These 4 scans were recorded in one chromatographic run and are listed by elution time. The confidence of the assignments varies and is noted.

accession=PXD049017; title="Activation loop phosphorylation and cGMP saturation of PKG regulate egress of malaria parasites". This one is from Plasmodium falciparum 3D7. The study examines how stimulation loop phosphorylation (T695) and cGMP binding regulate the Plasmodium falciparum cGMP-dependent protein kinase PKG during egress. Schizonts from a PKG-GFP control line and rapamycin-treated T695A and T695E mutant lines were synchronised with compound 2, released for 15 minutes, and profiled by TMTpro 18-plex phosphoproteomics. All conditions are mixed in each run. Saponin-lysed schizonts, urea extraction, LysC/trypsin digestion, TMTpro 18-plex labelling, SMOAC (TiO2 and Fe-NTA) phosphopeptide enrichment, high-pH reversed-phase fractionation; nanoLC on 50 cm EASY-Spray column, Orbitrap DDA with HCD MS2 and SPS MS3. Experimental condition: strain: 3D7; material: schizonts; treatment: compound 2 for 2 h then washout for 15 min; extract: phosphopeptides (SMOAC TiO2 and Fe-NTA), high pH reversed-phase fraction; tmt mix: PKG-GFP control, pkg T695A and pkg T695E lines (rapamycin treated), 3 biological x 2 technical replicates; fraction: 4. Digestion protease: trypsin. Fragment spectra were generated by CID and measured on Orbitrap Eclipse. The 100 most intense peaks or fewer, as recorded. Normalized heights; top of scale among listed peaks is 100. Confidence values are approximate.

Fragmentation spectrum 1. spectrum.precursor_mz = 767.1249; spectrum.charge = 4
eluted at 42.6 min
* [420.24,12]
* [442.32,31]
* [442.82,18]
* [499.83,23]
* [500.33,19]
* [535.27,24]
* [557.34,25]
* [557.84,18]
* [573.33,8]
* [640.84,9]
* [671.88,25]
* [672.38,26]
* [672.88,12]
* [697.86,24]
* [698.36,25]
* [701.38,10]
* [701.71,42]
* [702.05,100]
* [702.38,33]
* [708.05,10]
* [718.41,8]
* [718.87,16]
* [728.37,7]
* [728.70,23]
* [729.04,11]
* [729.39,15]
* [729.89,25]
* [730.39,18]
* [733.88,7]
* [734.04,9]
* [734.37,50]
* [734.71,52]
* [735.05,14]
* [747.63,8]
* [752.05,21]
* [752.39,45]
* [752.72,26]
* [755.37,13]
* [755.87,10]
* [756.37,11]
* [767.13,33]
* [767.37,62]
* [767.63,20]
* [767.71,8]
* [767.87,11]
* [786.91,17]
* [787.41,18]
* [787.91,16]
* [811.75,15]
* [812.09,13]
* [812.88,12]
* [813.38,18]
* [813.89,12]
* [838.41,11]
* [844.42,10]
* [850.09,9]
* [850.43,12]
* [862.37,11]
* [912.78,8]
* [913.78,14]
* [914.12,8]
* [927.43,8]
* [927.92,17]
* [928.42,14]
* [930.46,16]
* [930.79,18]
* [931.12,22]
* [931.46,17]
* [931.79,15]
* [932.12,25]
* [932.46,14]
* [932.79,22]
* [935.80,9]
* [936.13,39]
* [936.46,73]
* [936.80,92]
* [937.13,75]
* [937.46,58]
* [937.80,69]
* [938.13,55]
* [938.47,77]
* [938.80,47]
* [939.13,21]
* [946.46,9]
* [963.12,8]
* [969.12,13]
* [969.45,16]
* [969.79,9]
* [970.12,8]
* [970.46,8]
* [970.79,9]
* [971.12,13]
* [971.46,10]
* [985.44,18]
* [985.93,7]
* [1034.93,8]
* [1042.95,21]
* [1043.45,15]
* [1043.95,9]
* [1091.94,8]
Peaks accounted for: [(442.32, "y2++"), (499.83, "y3++"), (557.34, "y4++"), (671.88, "y6++"), (729.39, "y7++"), (786.91, "y8++"), (844.42, "y9++"), (927.92, "y10++"), (420.24, "b1"), (535.27, "b2"), (697.86, "b7-H3PO4++"), (755.37, "b8-H3PO4++"), (812.88, "b9-H3PO4++"), (927.43, "b11-H3PO4++"), (442.82, "y2++ 13C"), (500.33, "y3++ 13C"), (557.84, "y4++ 13C"), (672.38, "y6++ 13C"), (672.88, "y6++ 13C2"), (698.36, "b7-H3PO4++ 13C"), (729.89, "y7++ 13C"), (730.39, "y7++ 13C2"), (755.87, "b8-H3PO4++ 13C"), (756.37, "b8-H3PO4++ 13C2"), (787.41, "y8++ 13C"), (787.91, "y8++ 13C2"), (813.38, "b9-H3PO4++ 13C"), (813.89, "b9-H3PO4++ 13C2"), (928.42, "y10++ 13C")]
Peptide candidates:
1) (+304.21)-DDENK(+304.21)S(+79.97)DDDNDDDK(+304.21)K(+304.21) selected as M+1 (prob. 99%)
Elemental formula: C98[13C]28H203N24[15N]8O52P | Cleavages seen: 10 of 14 | From protein: Protein PF3D7_1417600 (PF14_0175, Q8ILR9) | Taxon: Plasmodium falciparum

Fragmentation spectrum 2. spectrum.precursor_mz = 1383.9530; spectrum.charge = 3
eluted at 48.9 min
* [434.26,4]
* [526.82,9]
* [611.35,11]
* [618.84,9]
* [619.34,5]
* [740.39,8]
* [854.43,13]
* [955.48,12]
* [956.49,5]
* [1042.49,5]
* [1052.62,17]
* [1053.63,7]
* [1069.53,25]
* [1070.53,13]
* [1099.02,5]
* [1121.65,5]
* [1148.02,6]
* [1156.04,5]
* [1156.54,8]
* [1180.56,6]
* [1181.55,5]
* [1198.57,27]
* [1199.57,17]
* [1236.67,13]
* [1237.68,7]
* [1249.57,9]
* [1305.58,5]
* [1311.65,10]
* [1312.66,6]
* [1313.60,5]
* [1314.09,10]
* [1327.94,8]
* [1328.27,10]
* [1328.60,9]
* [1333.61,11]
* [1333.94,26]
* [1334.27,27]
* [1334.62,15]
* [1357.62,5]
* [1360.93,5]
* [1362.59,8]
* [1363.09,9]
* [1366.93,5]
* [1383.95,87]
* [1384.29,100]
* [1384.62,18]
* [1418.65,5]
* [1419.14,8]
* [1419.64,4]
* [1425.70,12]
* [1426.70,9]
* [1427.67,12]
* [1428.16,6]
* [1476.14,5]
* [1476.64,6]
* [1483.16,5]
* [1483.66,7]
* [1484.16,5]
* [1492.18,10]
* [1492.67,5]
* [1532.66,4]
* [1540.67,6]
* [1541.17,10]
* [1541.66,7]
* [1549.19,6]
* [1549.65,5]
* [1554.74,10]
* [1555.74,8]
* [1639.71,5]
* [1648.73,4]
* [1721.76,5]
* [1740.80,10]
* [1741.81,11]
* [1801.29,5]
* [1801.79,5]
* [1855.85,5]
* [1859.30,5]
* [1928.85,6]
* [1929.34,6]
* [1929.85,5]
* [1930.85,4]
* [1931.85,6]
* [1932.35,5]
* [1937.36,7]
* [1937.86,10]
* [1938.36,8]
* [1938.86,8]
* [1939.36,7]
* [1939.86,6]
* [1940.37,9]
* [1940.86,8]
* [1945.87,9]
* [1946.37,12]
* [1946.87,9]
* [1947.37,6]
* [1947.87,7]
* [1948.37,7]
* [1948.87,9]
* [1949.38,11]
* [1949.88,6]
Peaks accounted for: [(611.35, "y2"), (740.39, "y3"), (854.43, "y4"), (955.48, "y5"), (1069.53, "y6"), (1198.57, "y7"), (1311.65, "y8"), (1425.70, "y9"), (1554.74, "y10"), (1740.80, "y12"), (434.26, "b1"), (1052.62, "b4"), (526.82, "b4++"), (1476.14, "b21++"), (1540.67, "b22++"), (1180.56, "y7-H2O"), (1121.65, "b5-H3PO4"), (1236.67, "b6-H3PO4"), (618.84, "b6-H3PO4++"), (1099.02, "b15-H3PO4++"), (1156.04, "b16-H3PO4++"), (1313.60, "b19-H3PO4++"), (1639.71, "b24-NH3++"), (619.34, "b6-H3PO4++ 13C"), (956.49, "y5 13C"), (1053.63, "b4 13C"), (1070.53, "y6 13C"), (1156.54, "b16-H3PO4++ 13C"), (1181.55, "y7-H2O 13C"), (1199.57, "y7 13C"), (1237.68, "b6-H3PO4 13C"), (1312.66, "y8 13C"), (1314.09, "b19-H3PO4++ 13C"), (1426.70, "y9 13C"), (1476.64, "b21++ 13C"), (1541.17, "b22++ 13C"), (1541.66, "b22++ 13C2"), (1555.74, "y10 13C"), (1741.81, "y12 13C")]
Peptide candidates:
1) (+304.21)-EAK(+304.21)DS(+79.97)DENNNSSSNNNGEENIENTNEC(+57.02)K(+304.21) selected as M+1 (prob. 30%)
2) (+304.21)-EAK(+304.21)DSDENNNS(+79.97)SSNNNGEENIENTNEC(+57.02)K(+304.21) selected as M+1 (prob. 30%)
3) (+304.21)-EAK(+304.21)DSDENNNSS(+79.97)SNNNGEENIENTNEC(+57.02)K(+304.21) selected as M+1 (prob. 25%)
4) (+304.21)-EAK(+304.21)DSDENNNSSS(+79.97)NNNGEENIENTNEC(+57.02)K(+304.21) selected as M+1 (prob. 15%)
From protein: Kelch domain-containing protein, putative (PF3D7_1468100, Q8IKF6) | Taxon: Plasmodium falciparum

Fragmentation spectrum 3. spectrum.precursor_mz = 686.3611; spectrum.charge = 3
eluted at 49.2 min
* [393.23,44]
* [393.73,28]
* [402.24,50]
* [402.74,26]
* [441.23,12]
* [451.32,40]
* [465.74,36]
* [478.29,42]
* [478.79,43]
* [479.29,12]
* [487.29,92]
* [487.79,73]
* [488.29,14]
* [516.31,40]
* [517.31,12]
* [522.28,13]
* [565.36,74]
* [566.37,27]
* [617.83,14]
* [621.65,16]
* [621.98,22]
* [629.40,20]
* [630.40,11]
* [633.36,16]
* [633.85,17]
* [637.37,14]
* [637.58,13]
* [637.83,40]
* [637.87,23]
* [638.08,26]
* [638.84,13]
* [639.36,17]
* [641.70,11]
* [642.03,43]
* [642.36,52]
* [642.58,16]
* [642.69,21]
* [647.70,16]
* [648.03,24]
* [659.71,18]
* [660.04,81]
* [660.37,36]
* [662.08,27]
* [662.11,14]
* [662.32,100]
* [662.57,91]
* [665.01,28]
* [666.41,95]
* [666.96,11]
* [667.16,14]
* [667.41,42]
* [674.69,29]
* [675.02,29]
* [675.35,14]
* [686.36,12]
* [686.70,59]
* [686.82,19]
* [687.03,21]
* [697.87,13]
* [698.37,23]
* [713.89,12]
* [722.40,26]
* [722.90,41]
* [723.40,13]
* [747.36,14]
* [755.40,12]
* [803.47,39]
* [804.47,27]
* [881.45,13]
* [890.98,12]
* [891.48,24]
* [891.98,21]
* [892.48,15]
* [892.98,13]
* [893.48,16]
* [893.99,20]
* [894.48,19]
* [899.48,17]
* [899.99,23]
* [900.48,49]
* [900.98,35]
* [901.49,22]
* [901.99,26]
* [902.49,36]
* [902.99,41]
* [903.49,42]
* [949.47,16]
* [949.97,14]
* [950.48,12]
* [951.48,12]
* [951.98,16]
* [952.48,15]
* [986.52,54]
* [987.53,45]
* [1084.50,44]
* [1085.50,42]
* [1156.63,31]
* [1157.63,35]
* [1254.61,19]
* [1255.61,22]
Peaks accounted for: [(451.32, "y1"), (565.36, "y2"), (666.41, "y3"), (803.47, "y4"), (402.24, "y4++"), (487.29, "y6++"), (722.40, "y10++"), (1084.50, "b7"), (1254.61, "b9"), (393.23, "y4-H2O++"), (478.29, "y6-H2O++"), (516.31, "b3-H3PO4"), (629.40, "b4-H3PO4"), (986.52, "b7-H3PO4"), (1156.63, "b9-H3PO4"), (697.87, "b11-H3PO4++"), (686.36, "precursor+++"), (393.73, "y4-H2O++ 13C"), (402.74, "y4++ 13C"), (478.79, "y6-H2O++ 13C"), (479.29, "y6-H2O++ 13C2"), (487.79, "y6++ 13C"), (488.29, "y6++ 13C2"), (517.31, "b3-H3PO4 13C"), (566.37, "y2 13C"), (630.40, "b4-H3PO4 13C"), (667.41, "y3 13C"), (722.90, "y10++ 13C"), (723.40, "y10++ 13C2"), (804.47, "y4 13C"), (987.53, "b7-H3PO4 13C"), (1085.50, "b7 13C"), (1157.63, "b9-H3PO4 13C"), (1255.61, "b9 13C")]
Peptide candidates:
1) (+304.21)-AGT(+79.97)LNQN(+0.98)GIHTNK(+304.21) (prob. 90%)
Elemental formula: C72[13C]14H144N21[15N]4O30P | Cleavages seen: 6 of 12 | From protein: Protein CINCH (PF3D7_0407800, Q9U0K8) | Taxon: Plasmodium falciparum

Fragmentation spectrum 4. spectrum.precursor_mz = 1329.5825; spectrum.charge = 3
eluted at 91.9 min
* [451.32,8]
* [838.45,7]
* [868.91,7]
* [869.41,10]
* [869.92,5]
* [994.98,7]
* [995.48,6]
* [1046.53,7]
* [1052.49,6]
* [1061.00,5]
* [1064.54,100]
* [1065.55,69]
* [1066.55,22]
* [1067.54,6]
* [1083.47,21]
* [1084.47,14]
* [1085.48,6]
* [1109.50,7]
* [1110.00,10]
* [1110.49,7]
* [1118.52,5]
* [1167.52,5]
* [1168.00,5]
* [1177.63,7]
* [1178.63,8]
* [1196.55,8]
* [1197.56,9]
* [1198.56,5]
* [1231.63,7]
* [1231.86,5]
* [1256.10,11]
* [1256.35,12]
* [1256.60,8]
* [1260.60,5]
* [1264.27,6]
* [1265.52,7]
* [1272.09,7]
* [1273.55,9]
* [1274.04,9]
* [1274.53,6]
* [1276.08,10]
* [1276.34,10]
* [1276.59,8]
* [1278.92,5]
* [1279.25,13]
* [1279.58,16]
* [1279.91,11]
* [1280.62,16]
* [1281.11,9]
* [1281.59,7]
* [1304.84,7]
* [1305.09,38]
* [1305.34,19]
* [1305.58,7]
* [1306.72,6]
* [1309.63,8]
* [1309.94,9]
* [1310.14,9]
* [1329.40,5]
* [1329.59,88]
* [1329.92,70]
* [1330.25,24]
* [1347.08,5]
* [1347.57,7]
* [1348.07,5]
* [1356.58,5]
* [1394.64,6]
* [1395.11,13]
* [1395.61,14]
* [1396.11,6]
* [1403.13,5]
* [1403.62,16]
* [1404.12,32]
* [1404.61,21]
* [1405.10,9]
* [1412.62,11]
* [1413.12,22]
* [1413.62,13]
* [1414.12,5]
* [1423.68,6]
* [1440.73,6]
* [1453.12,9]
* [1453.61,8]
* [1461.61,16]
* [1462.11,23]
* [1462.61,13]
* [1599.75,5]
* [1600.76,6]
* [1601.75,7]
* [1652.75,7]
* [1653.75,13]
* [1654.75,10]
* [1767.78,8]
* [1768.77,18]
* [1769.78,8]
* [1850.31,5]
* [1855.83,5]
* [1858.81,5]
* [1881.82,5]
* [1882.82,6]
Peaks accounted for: [(451.32, "y1"), (838.45, "y4"), (1064.54, "y6"), (1177.63, "y7"), (1599.75, "y10"), (868.91, "y11++"), (1083.47, "b7"), (1196.55, "b8"), (1309.63, "b9"), (1423.68, "b10"), (1652.75, "b12"), (1767.78, "b13"), (1461.61, "b22++"), (1046.53, "y6-H2O"), (1061.00, "y15-H3PO4++"), (1412.62, "b22-H3PO4++"), (869.41, "y11++ 13C"), (869.92, "y11++ 13C2"), (1065.55, "y6 13C"), (1066.55, "y6 13C2"), (1084.47, "b7 13C"), (1085.48, "b7 13C2"), (1178.63, "y7 13C"), (1197.56, "b8 13C"), (1198.56, "b8 13C2"), (1413.12, "b22-H3PO4++ 13C"), (1413.62, "b22-H3PO4++ 13C2"), (1414.12, "b22-H3PO4++ 13C3"), (1462.11, "b22++ 13C"), (1462.61, "b22++ 13C2"), (1600.76, "y10 13C"), (1601.75, "y10 13C2"), (1653.75, "b12 13C"), (1654.75, "b12 13C2")]
Peptide candidates:
1) (+304.21)-NSC(+57.02)TNSDILNNDDN(+0.98)S(+79.97)SIHC(+57.02)DFIPEEEEK(+304.21) selected as M+1 (prob. 65%)
2) (+304.21)-NSC(+57.02)TNSDILNNDDNS(+79.97)SIHC(+57.02)DFIPEEEEK(+304.21) selected as M+2 (prob. 10%)
3) (+304.21)-NSC(+57.02)TNSDILNNDDNSS(+79.97)IHC(+57.02)DFIPEEEEK(+304.21) selected as M+2 (prob. 10%)
4) (+304.21)-NSC(+57.02)TNSDILNN(+0.98)DDNS(+79.97)SIHC(+57.02)DFIPEEEEK(+304.21) selected as M+1 (prob. 5%)
From protein: Uncharacterized protein (PF3D7_1338700, A0A5K1K8M0) | Taxon: Plasmodium falciparum